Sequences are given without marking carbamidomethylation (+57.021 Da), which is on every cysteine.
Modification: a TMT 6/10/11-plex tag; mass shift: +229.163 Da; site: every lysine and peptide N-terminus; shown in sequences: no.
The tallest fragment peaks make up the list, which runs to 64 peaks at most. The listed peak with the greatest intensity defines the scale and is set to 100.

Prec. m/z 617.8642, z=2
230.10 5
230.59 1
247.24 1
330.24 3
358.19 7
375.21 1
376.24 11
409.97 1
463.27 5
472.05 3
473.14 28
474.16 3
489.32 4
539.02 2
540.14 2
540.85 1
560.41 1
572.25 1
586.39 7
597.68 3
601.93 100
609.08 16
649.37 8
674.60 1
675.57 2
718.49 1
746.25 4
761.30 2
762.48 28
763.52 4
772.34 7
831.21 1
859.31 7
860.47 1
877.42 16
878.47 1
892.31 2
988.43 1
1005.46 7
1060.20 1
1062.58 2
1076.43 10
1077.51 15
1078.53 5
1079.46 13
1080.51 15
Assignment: QDMAALK, leaning, 80% or QDIAMAK, doubtful, 15%
Another sequence also explains some of the peaks.
Peak labels (top candidate): [(376.24, "y(1)"), (489.32, "y(2)"), (762.48, "y(5)"), (877.42, "y(6)"), (473.14, "b(2)"), (746.25, "b(5)"), (859.31, "b(6)"), (330.24, "a(1)"), (609.08, "parent-18^2"), (474.16, "b(2) 13C"), (763.52, "y(5) 13C"), (878.47, "y(6) 13C")]

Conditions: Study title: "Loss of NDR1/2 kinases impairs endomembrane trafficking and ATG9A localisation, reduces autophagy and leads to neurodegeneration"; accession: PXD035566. Organism of origin: Mus musculus. Recorded for this sample: strain: C57BL/6J background; material: hippocampus; time: postnatal day 20; extract: total proteome (phospho-enrichment flow-through), high-pH reversed-phase fraction; tmt mix: 5 control and 5 Ndr1/2 double knockout hippocampi; fraction: high-pH fraction 4. enzyme=trypsin. Instrument = Orbitrap Eclipse; fragmentation = CID. Fragments were measured at unit resolution, so match them within 0.5 m/z.